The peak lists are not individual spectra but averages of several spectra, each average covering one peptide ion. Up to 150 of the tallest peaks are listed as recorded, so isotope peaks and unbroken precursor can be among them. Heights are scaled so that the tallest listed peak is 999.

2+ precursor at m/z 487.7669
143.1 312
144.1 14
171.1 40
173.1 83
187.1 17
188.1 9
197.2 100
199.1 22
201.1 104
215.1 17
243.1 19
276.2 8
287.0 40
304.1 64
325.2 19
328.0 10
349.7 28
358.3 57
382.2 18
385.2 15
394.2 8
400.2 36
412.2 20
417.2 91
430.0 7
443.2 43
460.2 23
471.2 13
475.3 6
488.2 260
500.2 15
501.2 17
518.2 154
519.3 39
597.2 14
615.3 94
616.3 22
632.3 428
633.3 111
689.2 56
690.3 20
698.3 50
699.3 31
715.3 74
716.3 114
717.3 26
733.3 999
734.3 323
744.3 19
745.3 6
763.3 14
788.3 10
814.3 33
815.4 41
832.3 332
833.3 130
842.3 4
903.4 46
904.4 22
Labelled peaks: 143.1 b2, 287.0 y2-NH3, 304.1 y2, 400.2 y3-NH3, 417.2 y3, 443.2 y8-H2O^2+, 518.2 y4, 519.3 y4 M+1, 615.3 y5-NH3, 616.3 y5-NH3 M+1, 632.3 y5, 633.3 y5 M+1, 715.3 y6-H2O, 716.3 y6-NH3, 717.3 y6-NH3 M+1, 733.3 y6, 734.3 y6 M+1, 814.3 y7-H2O, 815.4 y7-NH3, 832.3 y7, 833.3 y7 M+1, 903.4 y8, 904.4 y8 M+1
Top candidate: AAVTNTLER (prob. 99%)
Chemical formula: C40H71N13O15 | Monoisotopic mass: 973.5193 Da | Intensity explained: 75% | Cleavages seen: 7 of 8 | Order not fixed by the main ion series: E8-R9

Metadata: Taxonomy: Zea mays. Fragmentation used: HCD. MS2 resolution: low (0.5 m/z tolerance).